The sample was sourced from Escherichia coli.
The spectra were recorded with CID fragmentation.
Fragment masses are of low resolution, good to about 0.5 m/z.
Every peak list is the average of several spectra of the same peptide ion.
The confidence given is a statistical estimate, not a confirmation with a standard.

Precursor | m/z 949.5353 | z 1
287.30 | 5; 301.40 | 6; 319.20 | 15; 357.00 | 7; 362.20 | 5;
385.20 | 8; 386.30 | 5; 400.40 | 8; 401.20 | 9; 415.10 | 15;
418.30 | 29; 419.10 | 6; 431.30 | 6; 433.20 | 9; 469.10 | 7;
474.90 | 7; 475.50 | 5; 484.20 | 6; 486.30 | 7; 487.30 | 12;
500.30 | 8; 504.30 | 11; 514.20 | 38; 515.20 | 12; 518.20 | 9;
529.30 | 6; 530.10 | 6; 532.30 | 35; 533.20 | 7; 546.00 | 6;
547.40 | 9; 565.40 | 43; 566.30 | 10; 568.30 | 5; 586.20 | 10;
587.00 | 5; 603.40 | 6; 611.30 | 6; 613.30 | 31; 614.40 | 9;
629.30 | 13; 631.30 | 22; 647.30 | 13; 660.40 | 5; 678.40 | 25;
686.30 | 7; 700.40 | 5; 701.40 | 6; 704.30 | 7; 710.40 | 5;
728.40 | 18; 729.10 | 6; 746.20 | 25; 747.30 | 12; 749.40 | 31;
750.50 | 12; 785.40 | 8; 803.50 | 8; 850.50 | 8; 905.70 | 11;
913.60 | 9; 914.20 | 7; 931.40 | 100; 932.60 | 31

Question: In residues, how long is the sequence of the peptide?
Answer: Peptide length = 9 residues.

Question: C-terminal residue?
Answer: Lysine, written K.

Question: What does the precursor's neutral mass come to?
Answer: 948.528 Da. Working: subtract the proton mass 1.00728 from the m/z, then multiply by 1.

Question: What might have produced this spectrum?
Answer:
#1 VTALFVDGK (99%)

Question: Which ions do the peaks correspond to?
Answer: 319.20 [y3]; 418.30 [y4]; 419.10 [y4 13C]; 504.30 [a5]; 514.20 [b5-H2O]; 515.20 [b5-H2O 13C]; 532.30 [b5]; 533.20 [b5 13C]; 547.40 [y5-H2O]; 565.40 [y5]; 566.30 [y5 13C]; 613.30 [b6-H2O]; 614.40 [b6-H2O 13C]; 631.30 [b6]; 678.40 [y6]; 728.40 [b7-H2O]; 749.40 [y7]; 750.50 [y7 13C]; 785.40 [b8-H2O]; 803.50 [b8]; 850.50 [y8]; 931.40 [precursor-H2O]

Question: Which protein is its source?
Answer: Alanine--tRNA ligase (alaS, P00957), residues 470 to 478.

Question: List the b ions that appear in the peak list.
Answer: b5, b6 and b8.

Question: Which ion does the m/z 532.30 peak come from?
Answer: m/z: 532.30 | Ion: b5 | Description: the first 5 residues (VTALF), charge 1+

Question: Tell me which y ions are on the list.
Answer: y3, y4, y5, y6, y7 and y8.